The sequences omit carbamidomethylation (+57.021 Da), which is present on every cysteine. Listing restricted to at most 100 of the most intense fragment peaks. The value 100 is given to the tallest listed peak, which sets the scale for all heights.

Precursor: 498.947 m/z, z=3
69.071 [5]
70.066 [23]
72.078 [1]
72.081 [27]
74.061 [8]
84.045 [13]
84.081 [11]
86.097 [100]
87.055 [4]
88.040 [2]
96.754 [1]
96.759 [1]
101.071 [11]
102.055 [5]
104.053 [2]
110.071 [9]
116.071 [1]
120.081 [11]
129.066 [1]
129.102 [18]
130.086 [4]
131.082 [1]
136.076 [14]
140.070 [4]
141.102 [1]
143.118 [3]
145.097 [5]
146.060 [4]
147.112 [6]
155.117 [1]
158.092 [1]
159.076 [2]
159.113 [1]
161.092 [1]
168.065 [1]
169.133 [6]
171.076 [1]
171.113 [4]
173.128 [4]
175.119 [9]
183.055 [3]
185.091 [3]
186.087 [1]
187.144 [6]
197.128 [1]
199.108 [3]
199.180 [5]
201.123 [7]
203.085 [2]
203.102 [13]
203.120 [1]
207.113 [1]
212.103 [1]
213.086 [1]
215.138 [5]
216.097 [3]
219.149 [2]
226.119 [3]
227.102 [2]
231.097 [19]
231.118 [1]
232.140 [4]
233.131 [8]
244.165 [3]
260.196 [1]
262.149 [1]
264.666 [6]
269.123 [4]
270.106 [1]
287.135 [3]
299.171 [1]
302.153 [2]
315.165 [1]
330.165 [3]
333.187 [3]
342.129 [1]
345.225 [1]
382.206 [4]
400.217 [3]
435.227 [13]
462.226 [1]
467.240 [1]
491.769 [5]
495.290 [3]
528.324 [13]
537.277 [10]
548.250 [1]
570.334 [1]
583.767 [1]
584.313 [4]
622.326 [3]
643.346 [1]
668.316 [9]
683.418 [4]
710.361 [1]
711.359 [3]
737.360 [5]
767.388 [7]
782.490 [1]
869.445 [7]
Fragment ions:
175.12,y(1)
528.32,y(4)
264.67,y(4)^2+
643.35,y(5)
869.45,y(7)
435.23,y(7)^2+
491.77,y(8)^2+
171.11,b(2)
299.17,b(3)
400.22,b(4)
158.09,y(1)-NH3
382.21,b(4)-H2O
495.29,b(5)-H2O
143.12,a(2)
269.12,int GQT-H2O
287.14,int GQT
342.13,int PED
70.07,P immonium
74.06,T immonium
84.05,E-H2O immonium
84.08,K-NH3 immonium
86.10,L/I immonium
88.04,D immonium
101.07,Q immonium
102.06,E immonium
Best candidate: IGQTILPEDPQKR
Est. probability: 99%
Competing matches: nothing close
Modified residues: none | Elemental formula: C65H111N19O21 | Theoretical neutral mass: 1493.8202 Da | Matched intensity: 46% | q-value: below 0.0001 | Protein: JmjC domain-containing protein (TRIADDRAFT_64017, B3RZL6) | Location: 347-359 | Measured neutral mass: 1493.819 Da | Residues whose order the peaks leave open: I1-G2, P7-E8, P10-K12
Likely co-fragmented peptide: TEVMGASFR, 2+, precursor 499.24. Ions: b(2) 231.10, b(3) 330.17, y(5) 537.28, y(6) 668.32, y(7) 767.39

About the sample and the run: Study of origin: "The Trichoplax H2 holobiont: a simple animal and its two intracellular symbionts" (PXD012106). Sampled organism(s): Trichoplax sp. H2. Sample conditions: material: whole animals. Cleaved with trypsin. Instrument: Q Exactive (fragmentation by HCD).